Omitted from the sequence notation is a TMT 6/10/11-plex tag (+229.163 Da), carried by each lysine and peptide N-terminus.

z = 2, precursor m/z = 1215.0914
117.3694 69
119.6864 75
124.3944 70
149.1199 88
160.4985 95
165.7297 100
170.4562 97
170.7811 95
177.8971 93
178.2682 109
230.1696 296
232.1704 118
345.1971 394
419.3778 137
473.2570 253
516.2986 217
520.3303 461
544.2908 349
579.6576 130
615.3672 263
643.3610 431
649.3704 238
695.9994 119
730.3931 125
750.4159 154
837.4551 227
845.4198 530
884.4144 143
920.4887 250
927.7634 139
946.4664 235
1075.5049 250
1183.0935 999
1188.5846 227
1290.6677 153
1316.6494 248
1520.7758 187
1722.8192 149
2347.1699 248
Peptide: DQAVSDTELQEM(ox)STEGSK
ID confidence: 0.99
Molecular formula: C93[13C]8H167N23[15N]2O41S
Explained intensity: 75%
Source protein: Clusterin (CLU, P25473)
Protein positions: 23-40
Measured neutral mass: 2428.168 Da
Residues the ladder does not order: E11-M12, G16-K18
Peak identities:
520.3303: y3
649.3704: y4
750.4159: y5
837.4551: y6
345.1971: b1
473.2570: b2
544.2908: b3
643.3610: b4
730.3931: b5
845.4198: b6
946.4664: b7
1075.5049: b8
1188.5846: b9
1316.6494: b10
920.4887: y7-CH4SO
1290.6677: y10-CH4SO
1722.8192: y14-CH4SO
516.2986: a3
615.3672: a4
1183.0935: precursor-CH4SO²⁺
230.1696: intact tag

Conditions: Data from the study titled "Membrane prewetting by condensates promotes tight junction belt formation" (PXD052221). Sampled organism(s): Canis lupus familiaris. Conditions of this sample: strain: MDCK-II. The protein sample was treated with trypsin for digestion. Instrument = Orbitrap Fusion Lumos.